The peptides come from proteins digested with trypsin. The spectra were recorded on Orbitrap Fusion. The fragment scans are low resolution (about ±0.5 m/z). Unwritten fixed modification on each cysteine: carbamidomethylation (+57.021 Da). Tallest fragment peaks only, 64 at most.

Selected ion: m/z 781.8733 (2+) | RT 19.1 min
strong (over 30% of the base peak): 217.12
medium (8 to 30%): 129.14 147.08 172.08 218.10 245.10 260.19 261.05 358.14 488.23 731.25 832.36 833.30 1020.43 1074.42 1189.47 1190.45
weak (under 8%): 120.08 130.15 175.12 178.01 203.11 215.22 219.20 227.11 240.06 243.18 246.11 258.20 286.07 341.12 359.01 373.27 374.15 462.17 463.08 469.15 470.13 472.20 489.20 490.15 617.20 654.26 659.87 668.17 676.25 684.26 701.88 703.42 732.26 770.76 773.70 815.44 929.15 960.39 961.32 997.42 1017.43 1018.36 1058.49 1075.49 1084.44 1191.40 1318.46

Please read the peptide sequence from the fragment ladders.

For precursor m/z 781.8733 and charge 2+: neutral mass 1561.732 Da.

The y series is read from the C-terminus and starts from water plus a proton (19.018):
y1 147.08: +128.06 = K/Q
y2 260.19: +113.11 = L/I
y3 373.27: +113.08 = L/I
y4 488.23: +114.96 = D
y5 617.20: +128.97 = E
y7 832.36: +215.16 = possibly K/Q + S, or N + T (order not shown)
y8 960.39: +128.03 = K/Q
y9 1017.43: +57.04 = G
y10 1074.42: +56.99 = G
y11 1189.47: +115.05 = D
MH+ minus the last y ion: 373.27 = residues left unassigned

b series, read from the N-terminus, beginning at a proton (1.007):
b2 245.10: +244.09 = possibly D + E, or F + P, or L/I + M, or M(+15.99) + P (order not shown)
b3 374.15: +129.05 = E
b4 489.20: +115.05 = D
b(n) 1190.45: +701.25 = residues left unassigned
How far from the last b ion to MH+ minus water? 354.28 = residues left unassigned

Partial sequence: {244.09}EDGG(K/Q){215.16}EDLL(K/Q). Leu and Ile weigh the same, so both are written L.

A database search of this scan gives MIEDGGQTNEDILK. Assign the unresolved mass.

244.09: MI, 244.125 by calculation
215.16: TN, 215.091 by calculation
Calculated mass 1561.729 Da; observed 1561.732 Da.

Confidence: firm, 99%
Peak assignments: a2 at 217.12 | b2 at 245.10 | y7 at 832.36 | y11 at 1189.47 | y10 at 1074.42 | y1 at 147.08 | y2 at 260.19 | y1-H2O at 129.14 | y7 13C at 833.30 | b11 at 1190.45 | y4 at 488.23 | b7 or y6 at 731.25 | y9 at 1017.43 | y5 at 617.20 | b4 at 489.20 | y3 at 373.27 | b3 at 374.15 | y12++ at 659.87 | y2-NH3 at 243.18 | y8 at 960.39 | b10-NH3 at 1058.49 | b11 13C at 1191.40 | b2-H2O at 227.11